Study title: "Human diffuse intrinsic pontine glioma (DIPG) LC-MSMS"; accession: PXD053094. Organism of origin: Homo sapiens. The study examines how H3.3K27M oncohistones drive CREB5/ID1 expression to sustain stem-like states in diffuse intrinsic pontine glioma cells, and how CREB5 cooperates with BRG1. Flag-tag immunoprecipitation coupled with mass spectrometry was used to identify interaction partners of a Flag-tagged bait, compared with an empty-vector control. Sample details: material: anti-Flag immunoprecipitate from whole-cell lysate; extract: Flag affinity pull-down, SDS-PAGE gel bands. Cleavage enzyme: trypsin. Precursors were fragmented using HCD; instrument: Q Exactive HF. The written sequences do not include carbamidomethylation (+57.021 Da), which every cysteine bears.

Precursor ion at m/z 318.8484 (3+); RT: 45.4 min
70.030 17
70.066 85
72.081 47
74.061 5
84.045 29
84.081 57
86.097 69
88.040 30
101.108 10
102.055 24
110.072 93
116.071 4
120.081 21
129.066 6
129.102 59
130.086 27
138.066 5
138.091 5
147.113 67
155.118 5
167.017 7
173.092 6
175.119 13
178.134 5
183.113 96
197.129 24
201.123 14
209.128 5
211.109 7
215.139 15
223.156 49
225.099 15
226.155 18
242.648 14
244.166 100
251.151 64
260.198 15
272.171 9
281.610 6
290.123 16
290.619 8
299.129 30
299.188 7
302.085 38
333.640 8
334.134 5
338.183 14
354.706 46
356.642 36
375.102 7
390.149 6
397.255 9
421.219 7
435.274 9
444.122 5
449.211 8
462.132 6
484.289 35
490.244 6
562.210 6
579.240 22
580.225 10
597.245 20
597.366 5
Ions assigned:
mz,ion
147.113,y1+
74.061,y1++
260.198,y2+
397.255,y3+
484.289,y4+
242.648,y4++
597.366,y5+
299.188,y5++
129.102,y1-H2O+
130.086,y1-NH3+
354.706,y6-H2O++
211.109,b2-H2O+
102.055,a1+
201.123,a2+
338.183,int. ISH
72.081,imm. V
84.045,imm. E-H2O
84.081,imm. K-NH3
86.097,imm. L/I
101.108,imm. K
110.072,imm. H
Sequence: EVEISHLK
Chance of being right: 99%
Modified residues: none | Formula: C42H71N11O14 | Theoretical neutral mass: 953.5182 Da | Precursor mass error: +5.4 ppm | Bond coverage: 5 of 7 | Taxon: Homo sapiens | Observed mass: 953.523 Da | Order taken from the database: E1-E3